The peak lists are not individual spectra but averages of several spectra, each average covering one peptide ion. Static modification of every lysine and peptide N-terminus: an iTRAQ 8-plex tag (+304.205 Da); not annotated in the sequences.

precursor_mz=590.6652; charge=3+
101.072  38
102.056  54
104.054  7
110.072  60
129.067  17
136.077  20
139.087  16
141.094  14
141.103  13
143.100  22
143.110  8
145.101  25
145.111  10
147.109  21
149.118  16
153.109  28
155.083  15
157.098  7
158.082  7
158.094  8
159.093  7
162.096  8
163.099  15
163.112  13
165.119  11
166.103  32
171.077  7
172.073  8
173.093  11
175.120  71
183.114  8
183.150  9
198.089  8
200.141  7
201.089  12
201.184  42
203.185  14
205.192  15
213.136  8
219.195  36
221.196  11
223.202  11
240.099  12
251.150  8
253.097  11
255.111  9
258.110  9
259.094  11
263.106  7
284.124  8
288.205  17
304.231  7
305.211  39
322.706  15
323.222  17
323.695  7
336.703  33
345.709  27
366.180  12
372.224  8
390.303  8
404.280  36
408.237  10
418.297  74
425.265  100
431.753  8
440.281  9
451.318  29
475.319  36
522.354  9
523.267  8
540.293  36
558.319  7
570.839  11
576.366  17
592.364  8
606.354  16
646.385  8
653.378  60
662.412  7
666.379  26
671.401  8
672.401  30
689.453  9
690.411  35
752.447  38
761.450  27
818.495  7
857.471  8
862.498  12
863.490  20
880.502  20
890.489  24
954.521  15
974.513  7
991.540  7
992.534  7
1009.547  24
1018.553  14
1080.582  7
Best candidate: LGNTAEQVIDHLR
ID confidence: near certain, 99%
Share of listed intensity explained: 55%; Source protein: Universal stress protein E (uspE, P0AAC0); Residues: 281-293; Taxon: Escherichia coli; Order taken from the database: N3-T4
Explained peaks:
* 101.07 = Imm-Q
* 102.06 = Imm-E
* 110.07 = Imm-H
* 145.10 = internal-TA-CO
* 155.08 = internal-TA-H2O
* 158.09 = y1-NH3
* 172.07 = internal-GN
* 173.09 = internal-TA
* 175.12 = y1
* 201.09 = internal-AE
* 213.14 = y3^2
* 240.10 = internal-EQ-H2O
* 251.15 = internal-HL
* 253.10 = internal-DH
* 258.11 = internal-EQ
* 288.21 = y2
* 305.21 = whole tag
* 366.18 = internal-IDH
* 390.30 = a1
* 408.24 = y3-NH3
* 418.30 = b1
* 425.27 = y3
* 431.75 = y7-H2O^2
* 475.32 = b2
* 523.27 = y4-NH3
* 540.29 = y4
* 653.38 = y5
* 662.41 = a4
* 672.40 = b4-H2O
* 690.41 = b4
* 752.45 = y6
* 761.45 = b5
* 862.50 = y7-H2O
* 863.49 = y7-NH3
* 880.50 = y7
* 890.49 = b6
* 991.54 = y8-H2O
* 992.53 = y8-NH3
* 1009.55 = y8
* 1018.55 = b7
* 1080.58 = y9

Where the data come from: Material from Escherichia coli was analysed. Fragmentation | HCD.